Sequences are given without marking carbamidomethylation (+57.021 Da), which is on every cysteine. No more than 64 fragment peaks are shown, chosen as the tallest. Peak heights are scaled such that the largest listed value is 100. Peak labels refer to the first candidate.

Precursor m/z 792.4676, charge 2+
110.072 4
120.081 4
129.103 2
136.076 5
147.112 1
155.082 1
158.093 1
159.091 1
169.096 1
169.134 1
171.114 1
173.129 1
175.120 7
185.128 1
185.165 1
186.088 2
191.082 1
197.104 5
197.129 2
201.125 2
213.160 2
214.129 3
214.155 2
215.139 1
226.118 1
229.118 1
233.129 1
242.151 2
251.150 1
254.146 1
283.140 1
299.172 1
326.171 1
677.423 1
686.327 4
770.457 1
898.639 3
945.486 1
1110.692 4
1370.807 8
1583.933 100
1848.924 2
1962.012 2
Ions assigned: 175.120 y1; 1110.692 y10; 1370.807 y12; 214.129 b2; 686.327 b6; 158.093 y1-NH3; 197.104 b2-NH3; 1583.933 p; 136.076 immonium Y
Interpretation: GRPYPDLVLTALLR (prob. 90%)
Formula: C73H122N20O19
Error: +0.7 ppm
Bonds covered: 4 of 13
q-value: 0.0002
Protein match: Phosphonoacetaldehyde hydrolase (phnX, A0ABY3Z6H1)
Residues: 155-168
Taxon: Streptomyces rimosus
Residues the ladder does not order: G1-R2, P3-Y4, P5-D6, L7-L13

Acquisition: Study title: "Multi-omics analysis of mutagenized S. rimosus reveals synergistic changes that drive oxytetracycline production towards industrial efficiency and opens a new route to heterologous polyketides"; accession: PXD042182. Sample: Streptomyces rimosus subsp. rimosus. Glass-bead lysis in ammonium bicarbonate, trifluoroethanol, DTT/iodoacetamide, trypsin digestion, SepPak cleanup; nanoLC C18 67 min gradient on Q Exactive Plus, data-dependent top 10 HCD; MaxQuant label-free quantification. The sample: material: cells. Protease for the digest: trypsin. These are deconvoluted peaks, so an ion of higher charge, the precursor included, can appear at its 1+ m/z.